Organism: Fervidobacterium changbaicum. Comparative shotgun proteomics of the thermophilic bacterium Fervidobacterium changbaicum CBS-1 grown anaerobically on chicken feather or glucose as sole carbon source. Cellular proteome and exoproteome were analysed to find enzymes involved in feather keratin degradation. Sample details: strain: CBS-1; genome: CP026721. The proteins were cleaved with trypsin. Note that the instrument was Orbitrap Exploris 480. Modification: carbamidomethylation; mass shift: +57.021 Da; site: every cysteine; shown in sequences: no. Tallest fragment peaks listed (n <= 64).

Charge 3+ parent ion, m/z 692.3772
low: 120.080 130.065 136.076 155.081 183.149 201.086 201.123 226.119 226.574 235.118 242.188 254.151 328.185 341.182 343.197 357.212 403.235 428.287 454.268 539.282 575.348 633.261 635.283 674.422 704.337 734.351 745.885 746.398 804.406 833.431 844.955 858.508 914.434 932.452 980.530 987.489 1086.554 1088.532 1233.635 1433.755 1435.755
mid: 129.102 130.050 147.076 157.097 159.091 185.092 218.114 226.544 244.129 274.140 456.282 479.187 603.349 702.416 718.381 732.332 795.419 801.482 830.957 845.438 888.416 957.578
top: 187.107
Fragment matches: y2+ 187.107; y3+ 274.140; b2+ 244.129; b3+ 357.212; b4+ 456.282; b5+ 603.349; b6+ 702.416; b7+ 801.482; b8+ 858.508; b9+ 957.578; b13+ 1435.755; b13++ 718.381; b15++ 795.419; b16++ 844.955; b2-H2O+ 226.119; b6-NH3++ 343.197; a4+ 428.287; a6+ 674.422; int(VG-CO) 129.102; int(PG) 155.081; int(VG) 157.097; int(SP) 185.092; int(IS) 201.123; int(PH) 235.118; int(GVP) 254.151; int(DIV) 328.185; int(FVVG) 403.235; int(PGVIS) 454.268; int(PHED) 479.187; int(PHEDPG) 633.261; imm(F) 120.080
Potential peptides: {"KDIVFVVGVPHEDPGVISPA": 0.99}
Mods: none; Molecular formula: C96H151N23O28; Explained intensity: 67%; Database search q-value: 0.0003; Protein: DUF3798 domain-containing protein (CBS1_05965, A0ABX5QSL4); Location: 106-125; Organism: Fervidobacterium changbaicum; Peptide ends: one end was not made by the enzyme; Order not fixed by the main ion series: K1-D2, P10-D13, P14-G15, P19-A20